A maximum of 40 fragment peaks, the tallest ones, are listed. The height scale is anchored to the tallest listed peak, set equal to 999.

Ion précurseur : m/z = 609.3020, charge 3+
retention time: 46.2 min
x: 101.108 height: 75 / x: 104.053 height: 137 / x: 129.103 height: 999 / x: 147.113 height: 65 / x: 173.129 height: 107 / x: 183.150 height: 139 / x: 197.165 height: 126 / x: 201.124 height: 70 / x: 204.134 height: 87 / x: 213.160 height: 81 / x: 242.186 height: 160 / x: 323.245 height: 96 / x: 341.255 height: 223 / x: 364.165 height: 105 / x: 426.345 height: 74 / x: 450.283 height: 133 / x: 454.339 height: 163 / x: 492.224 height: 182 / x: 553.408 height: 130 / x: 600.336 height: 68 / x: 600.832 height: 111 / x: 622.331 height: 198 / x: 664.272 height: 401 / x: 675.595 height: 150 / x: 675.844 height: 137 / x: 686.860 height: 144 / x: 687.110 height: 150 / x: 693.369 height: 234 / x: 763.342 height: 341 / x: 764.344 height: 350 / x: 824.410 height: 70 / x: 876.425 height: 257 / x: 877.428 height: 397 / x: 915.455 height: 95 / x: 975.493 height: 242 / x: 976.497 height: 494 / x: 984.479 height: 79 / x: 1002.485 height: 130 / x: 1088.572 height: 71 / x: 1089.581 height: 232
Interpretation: SLERPSSSASMAGDFRK
Reliability: good
Also possible: none found
Formula: C75H124N24O27S | Calculated monoisotopic mass: 1824.8788 Da | Backbone bonds with an ion: 7 of 16 | Organism: Mus musculus | Order taken from the database: S1-L2, E3-A9, G13-D14, F15-R16
Interpreted peaks: 101.108 Imm-K; 104.053 Imm-M; 129.103 y1-H2O; 147.113 y1; 173.129 a2; 201.124 b2; 450.283 y3; 622.331 y5; 693.369 y6; 824.410 y7; 915.455 b9; 984.479 b10-H2O; 1002.485 b10
Looks chimeric with: KLVIVGDGAC[Carbamidomethyl]GK (2+), giving 204.134 y2; 242.186 b2; 341.255 b3; 364.165 y3; 454.339 b4; 492.224 y5; 553.408 b5; 664.272 y7; 763.342 y8; 876.425 y9; 975.493 y10; 1088.572 y11

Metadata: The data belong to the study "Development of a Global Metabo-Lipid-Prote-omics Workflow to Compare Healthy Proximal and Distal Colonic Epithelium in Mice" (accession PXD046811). Source organism: Mus musculus. Recorded for this sample: genotype: wild type; health: healthy. Digestion: trypsin. Spectra were recorded on Q Exactive HF-X using HCD fragmentation.